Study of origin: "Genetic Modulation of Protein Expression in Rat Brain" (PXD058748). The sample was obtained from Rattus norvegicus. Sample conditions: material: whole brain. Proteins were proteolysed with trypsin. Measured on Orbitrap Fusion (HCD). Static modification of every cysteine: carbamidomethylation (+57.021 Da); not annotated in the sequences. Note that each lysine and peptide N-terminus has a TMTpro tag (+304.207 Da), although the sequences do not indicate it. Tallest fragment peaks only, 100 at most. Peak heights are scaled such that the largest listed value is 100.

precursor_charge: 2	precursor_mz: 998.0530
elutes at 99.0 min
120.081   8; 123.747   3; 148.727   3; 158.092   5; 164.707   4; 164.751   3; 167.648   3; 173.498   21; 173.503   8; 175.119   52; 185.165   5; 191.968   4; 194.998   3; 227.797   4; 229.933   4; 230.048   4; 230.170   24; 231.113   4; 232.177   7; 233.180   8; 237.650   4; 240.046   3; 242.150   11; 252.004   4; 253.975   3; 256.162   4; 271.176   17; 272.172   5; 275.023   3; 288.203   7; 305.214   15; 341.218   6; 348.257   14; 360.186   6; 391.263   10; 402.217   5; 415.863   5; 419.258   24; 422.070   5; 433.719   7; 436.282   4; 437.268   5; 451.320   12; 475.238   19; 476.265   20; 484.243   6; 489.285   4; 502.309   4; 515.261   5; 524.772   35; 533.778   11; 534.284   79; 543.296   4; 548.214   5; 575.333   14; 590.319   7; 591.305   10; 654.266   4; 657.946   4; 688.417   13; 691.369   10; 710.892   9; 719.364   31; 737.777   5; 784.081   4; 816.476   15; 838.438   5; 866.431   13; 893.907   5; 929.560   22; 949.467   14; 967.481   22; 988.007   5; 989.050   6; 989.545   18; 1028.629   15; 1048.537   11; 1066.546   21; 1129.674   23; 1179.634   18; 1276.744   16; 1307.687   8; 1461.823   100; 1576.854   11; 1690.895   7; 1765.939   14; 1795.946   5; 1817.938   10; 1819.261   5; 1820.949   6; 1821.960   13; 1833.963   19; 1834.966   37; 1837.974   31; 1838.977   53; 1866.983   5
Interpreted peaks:
175.12,y1
288.20,y2
476.27,y4
575.33,y5
688.42,y6
816.48,y7
929.56,y8
1028.63,y9
1129.67,y10
1276.74,y11
1461.82,y13
419.26,b1
534.28,b2
591.31,b3
719.36,b4
866.43,b5
967.48,b6
1066.55,b7
1179.63,b8
1307.69,b9
1576.85,b12
158.09,y1-NH3
271.18,y2-NH3
402.22,y3-NH3
949.47,b6-H2O
1048.54,b7-H2O
391.26,a1
691.37,a4
838.44,a5
989.05,p-H2O^2
989.55,p-NH3^2
242.15,IQ internal
341.22,VIQ internal
120.08,immonium F
305.21,intact tag
Ranking:
- NDGQFTVIQLVGMLR (confidence 0.99)
Elemental formula: C82[13C]7H148N22[15N]2O25S
Calculated mass: 1994.0944 Da
Neutral mass: 1994.091 Da
Stretches of unproven order: none